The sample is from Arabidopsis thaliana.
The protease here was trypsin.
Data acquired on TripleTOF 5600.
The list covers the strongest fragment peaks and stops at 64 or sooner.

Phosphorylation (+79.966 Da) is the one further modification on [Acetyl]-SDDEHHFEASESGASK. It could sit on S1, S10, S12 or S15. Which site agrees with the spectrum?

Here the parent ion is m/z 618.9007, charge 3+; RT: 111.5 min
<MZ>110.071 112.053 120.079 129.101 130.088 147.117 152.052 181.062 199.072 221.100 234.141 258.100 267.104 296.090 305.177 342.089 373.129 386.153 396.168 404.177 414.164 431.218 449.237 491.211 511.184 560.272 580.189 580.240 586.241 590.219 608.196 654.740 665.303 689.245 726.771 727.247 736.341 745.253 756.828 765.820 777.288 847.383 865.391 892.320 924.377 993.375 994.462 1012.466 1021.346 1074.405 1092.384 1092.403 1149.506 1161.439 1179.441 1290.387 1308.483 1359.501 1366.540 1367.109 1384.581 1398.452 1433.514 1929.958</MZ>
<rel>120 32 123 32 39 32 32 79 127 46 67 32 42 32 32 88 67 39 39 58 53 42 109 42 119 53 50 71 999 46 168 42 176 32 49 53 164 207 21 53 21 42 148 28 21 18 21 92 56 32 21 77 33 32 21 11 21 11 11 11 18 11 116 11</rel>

site: S1 | peptide: [Acetyl]-S[Phospho]DDEHHFEASESGASK. The ion evidence from y7 at 665.303, y8 at 736.341 and y9 at 865.391 matches a modified S1 and not a modification on S10. S1, not S12, is consistent with y7 at 665.303, y8 at 736.341 and y9 at 865.391. What is seen for y7 at 665.303, y8 at 736.341 and y9 at 865.391 fits S1 and does not fit S15.

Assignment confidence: 0.99
Peak labels:
  110.071 immonium H
  120.079 immonium F
  129.101 y1-H2O
  130.088 y1-NH3
  234.141 y2
  305.177 y3
  342.089 b3-H3PO4
  373.129 b6-H3PO4²⁺
  431.218 y5-H2O
  449.237 y5
  511.184 b8-H3PO4²⁺
  560.272 y6-H2O
  586.241 p-H3PO4³⁺
  590.219 b10-H3PO4²⁺
  608.196 b5-H3PO4
  654.740 b11-H3PO4²⁺
  665.303 y7
  726.771 b13-H3PO4²⁺
  736.341 y8
  745.253 b6-H3PO4
  756.828 y14-H2O²⁺
  765.820 y14²⁺
  847.383 y9-H2O
  865.391 y9
  892.320 b7-H3PO4
  994.462 y10-H2O
  1012.466 y10
  1021.346 b8-H3PO4
  1092.403 b9-H3PO4
  1149.506 y11
  1179.441 b10-H3PO4
  1308.483 b11-H3PO4